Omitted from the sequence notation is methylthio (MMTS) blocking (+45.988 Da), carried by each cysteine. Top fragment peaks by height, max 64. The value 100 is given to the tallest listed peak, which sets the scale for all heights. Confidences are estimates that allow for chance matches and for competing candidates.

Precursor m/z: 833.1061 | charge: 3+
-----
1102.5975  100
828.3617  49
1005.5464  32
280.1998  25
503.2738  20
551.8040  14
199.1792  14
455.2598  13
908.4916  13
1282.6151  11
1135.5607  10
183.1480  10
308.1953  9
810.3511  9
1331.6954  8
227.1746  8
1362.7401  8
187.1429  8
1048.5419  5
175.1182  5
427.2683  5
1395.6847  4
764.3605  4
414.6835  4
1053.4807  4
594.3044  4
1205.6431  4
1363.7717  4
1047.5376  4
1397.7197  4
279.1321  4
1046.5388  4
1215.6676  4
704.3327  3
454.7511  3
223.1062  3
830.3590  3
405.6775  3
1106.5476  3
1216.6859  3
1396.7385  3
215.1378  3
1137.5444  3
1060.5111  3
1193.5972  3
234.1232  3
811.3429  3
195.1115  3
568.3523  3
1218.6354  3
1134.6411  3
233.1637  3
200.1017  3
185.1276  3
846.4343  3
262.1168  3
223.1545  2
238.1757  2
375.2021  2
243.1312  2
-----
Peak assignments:
175.1182 → y1
187.1429 → LT-CO internal
195.1115 → PP internal
215.1378 → LT internal
223.1545 → a2
308.1953 → PPI internal
405.6775 → b7-H2O++
414.6835 → b7++
454.7511 → y7++
455.2598 → PPIF internal
503.2738 → y8++
551.8040 → y9++
594.3044 → b5
764.3605 → b7-CH4SO
810.3511 → b7-H2O
811.3429 → b7-NH3
828.3617 → b7
908.4916 → y7
1005.5464 → y8
1102.5975 → y9
1135.5607 → b10
1215.6676 → y10
1282.6151 → b11
1331.6954 → b12-CH4SO
1362.7401 → y11
1395.6847 → b12
Best hit: HLTNQSM[Oxidation]PPIFLPPPNYLFVR
Probability: 0.90
Not ruled out: -
Modified residues: oxidation on M7; Chemical formula: C118H177N29O29S; Precursor mass error: -0.9 ppm; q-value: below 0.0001; From protein: Poly(A) ribonuclease POP2 (POP2, P39008); Location: 141-161; Stretches of unproven order: H1-Q5, S6-M7, P8-I10, P15-V20

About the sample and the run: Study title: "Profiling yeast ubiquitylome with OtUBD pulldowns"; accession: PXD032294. Sample: Saccharomyces cerevisiae. The sample: material: whole cell lysate, affinity pulldown eluate; medium: YPD; time: mid-exponential phase. Protein cleavage by trypsin. Analysis was carried out on Q Exactive.